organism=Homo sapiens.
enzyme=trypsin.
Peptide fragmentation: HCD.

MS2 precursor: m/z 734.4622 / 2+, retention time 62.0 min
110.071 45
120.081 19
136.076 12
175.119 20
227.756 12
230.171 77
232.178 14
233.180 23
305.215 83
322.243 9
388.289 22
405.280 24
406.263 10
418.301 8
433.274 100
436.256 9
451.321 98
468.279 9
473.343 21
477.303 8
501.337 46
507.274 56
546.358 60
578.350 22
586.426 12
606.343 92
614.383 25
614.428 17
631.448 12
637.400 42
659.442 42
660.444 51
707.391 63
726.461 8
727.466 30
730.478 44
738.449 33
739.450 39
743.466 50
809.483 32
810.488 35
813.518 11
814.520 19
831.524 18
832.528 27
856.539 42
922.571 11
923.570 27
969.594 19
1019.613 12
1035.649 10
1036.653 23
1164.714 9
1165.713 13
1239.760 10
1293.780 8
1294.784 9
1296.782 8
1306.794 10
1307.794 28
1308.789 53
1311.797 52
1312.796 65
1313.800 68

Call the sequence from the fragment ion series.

The precursor's neutral mass is 1466.910 Da, given m/z 734.4622 and charge 2+.

Beginning at water plus a proton (19.018), read the y ions from the C-terminus:
y1 451.321: +432.303 = K(+304.21)
y2 637.400: +186.079 = W
y3 738.449: +101.049 = T
y4 809.483: +71.034 = A
y5 922.571: +113.088 = L/I
y6 1035.649: +113.078 = L/I
How far from the last y ion to MH+? 432.27 = Q with the terminal +304.21

With a proton (1.007) as the starting point, the b ladder from the N-terminus reads:
b1 433.274: +432.267 = Q with the terminal +304.21
b2 546.358: +113.084 = L/I
b3 659.442: +113.084 = L/I
b4 730.478: +71.036 = A
b5 831.524: +101.046 = T
From the final b ion to the whole peptide (MH+ minus water): 618.38 = maybe K(+304.21) + W; order not shown

Answer: the peptide is (tmtpro)-QLLATWK(tmtpro), with calculated mass 1466.911 Da. The ladders do not distinguish L from I.

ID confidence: 0.99
Marked peaks: 451.321 y1; 637.400 y2; 738.449 y3; 809.483 y4; 922.571 y5; 1035.649 y6; 433.274 b1; 546.358 b2; 659.442 b3; 730.478 b4; 831.524 b5; 813.518 b5-H2O; 405.280 a1; 631.448 a3; 305.215 cleaved tag